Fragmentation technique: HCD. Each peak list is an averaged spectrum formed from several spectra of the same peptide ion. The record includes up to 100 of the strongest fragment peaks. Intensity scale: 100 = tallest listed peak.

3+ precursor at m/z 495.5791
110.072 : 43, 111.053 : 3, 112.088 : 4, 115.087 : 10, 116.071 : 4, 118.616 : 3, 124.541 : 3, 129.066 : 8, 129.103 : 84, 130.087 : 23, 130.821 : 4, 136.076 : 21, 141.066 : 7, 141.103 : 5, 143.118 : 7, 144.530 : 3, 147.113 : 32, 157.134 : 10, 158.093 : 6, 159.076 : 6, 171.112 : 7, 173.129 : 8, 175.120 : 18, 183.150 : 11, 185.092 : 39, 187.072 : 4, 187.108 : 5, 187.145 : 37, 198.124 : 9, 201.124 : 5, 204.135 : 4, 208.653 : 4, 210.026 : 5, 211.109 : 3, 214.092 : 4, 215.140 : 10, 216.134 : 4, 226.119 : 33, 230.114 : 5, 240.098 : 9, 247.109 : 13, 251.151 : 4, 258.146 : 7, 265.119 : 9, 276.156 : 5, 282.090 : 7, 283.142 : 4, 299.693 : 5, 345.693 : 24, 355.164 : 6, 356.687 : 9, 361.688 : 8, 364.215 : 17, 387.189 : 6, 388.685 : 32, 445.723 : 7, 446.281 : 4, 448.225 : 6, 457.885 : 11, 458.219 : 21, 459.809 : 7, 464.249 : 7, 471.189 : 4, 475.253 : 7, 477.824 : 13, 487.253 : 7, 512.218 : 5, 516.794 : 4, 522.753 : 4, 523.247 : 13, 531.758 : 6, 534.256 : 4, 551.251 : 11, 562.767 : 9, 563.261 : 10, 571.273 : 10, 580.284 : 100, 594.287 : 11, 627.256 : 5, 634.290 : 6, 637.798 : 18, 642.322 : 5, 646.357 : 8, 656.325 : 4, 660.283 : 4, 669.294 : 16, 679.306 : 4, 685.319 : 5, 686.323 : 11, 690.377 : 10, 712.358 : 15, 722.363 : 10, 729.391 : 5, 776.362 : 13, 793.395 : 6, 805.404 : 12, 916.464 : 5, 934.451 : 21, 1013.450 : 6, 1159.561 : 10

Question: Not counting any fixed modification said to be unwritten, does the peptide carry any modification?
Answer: No, there is none to report.

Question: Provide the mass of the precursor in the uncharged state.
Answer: Neutral mass = 3 × (m/z − 1.00728) = 1483.715 Da.

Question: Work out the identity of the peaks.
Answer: {"147.11": "y1", "276.16": "y2", "475.25": "y4", "690.38": "y6", "345.69": "y6++", "805.40": "y7", "934.45": "y8", "531.76": "y9++", "1159.56": "y10", "580.28": "y10++", "387.19": "y10+++", "637.80": "y11++", "686.32": "y12++", "457.89": "y12+++", "129.10": "y1-H2O", "130.09": "y1-NH3", "258.15": "y2-H2O", "522.75": "y9-H2O++", "523.25": "y9-NH3++", "534.26": "b5-NH3", "183.15": "a2", "355.16": "int. PQE", "685.32": "int. PQEDSK"}

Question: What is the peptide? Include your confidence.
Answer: LPDPQEDSKQAEK (confidence 99%)